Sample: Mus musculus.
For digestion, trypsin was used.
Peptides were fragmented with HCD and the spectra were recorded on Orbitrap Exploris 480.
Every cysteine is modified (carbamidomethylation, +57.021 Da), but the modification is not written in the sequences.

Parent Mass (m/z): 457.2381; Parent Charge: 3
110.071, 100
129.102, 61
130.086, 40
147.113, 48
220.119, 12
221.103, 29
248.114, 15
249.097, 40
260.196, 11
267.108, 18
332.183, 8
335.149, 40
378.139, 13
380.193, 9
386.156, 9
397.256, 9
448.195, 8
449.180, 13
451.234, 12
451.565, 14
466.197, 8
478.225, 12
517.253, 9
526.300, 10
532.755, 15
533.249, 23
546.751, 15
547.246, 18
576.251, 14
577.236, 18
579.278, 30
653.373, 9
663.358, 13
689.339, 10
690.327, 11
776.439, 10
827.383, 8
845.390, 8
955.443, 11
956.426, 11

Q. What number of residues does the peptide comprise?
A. The peptide has 11 residues.

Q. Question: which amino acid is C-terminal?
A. Lysine, K.

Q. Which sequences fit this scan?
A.
#1 QHEAQLHEHIK - 99%

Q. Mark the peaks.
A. 110.071 = immonium H | 129.102 = y1-18 | 147.113 = y1 | 130.086 = y1-17 | 249.097 = b2-17 | 577.236 = b5-17 | 547.246 = b9-17^2+ | 267.108 = internal HE | 546.751 = b9-18^2+ | 248.114 = b2-18 | 576.251 = b5-18 | 451.565 = prec-17^3+ | 378.139 = b3-17 | 663.358 = y5 | 449.180 = b4-17 | 478.225 = b8-18^2+ | 451.234 = prec-18^3+ | 955.443 = b8-18 | 260.196 = y2 | 956.426 = b8-17 | 690.327 = b6-17 | 689.339 = b6-18 | 776.439 = y6 | 526.300 = y4 | 380.193 = internal LHE | 397.256 = y3 | 517.253 = internal LHEH | 448.195 = b4-18 | 332.183 = y5^2+ | 827.383 = b7-17

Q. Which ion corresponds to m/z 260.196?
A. Peak m/z 260.196 -> y2: the last 2 residues (IK), charge 1+.

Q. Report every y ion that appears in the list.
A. y1, y2, y3, y4, y5 and y6.

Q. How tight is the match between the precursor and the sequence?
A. That is an error of +1.9 ppm, since the calculated m/z is 457.2372.

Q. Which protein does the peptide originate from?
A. Histone deacetylase 4 (Hdac4, Q6NZM9), residues 102 to 112.